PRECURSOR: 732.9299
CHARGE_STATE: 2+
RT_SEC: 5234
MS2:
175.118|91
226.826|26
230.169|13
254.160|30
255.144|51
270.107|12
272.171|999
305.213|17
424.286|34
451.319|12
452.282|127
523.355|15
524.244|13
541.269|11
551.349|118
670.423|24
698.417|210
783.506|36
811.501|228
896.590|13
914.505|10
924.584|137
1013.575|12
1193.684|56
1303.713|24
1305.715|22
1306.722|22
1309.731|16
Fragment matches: y1 175.118 | y2 272.171 | y5 541.269 | y8 914.505 | y9 1013.575 | b1 452.282 | b2 551.349 | b3 698.417 | b4 811.501 | b5 924.584 | b8 1193.684 | y2-H2O 254.160 | y2-NH3 255.144 | y5-NH3 524.244 | a1 424.286 | a2 523.355 | a3 670.423 | a4 783.506 | a5 896.590 | internal-PGD 270.107 | whole tag 305.213
ID: [TMTpro]-FVFIIPGDPR [0.99]
Chemical formula: C65[13C]7H110N14[15N]2O16
Calculated mass: 1463.8461 Da
Precursor error: -0.6 ppm
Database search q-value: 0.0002
Source protein: ABC transporter substrate binding protein (Bd3413, Q6MHX1)
Protein positions: 112-121
Organism: Bdellovibrio bacteriovorus
Observed mass: 1463.845 Da

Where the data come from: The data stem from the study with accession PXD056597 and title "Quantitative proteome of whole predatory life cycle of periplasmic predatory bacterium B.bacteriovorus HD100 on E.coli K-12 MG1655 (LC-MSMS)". Organism(s): Bdellovibrio bacteriovorus HD100. The sample: strain: HD100 and K-12 MG1655; material: cell pellet; genotype: wild type; medium: Ca/HEPES buffer. Digestion enzyme: trypsin. Run on Orbitrap Fusion Lumos.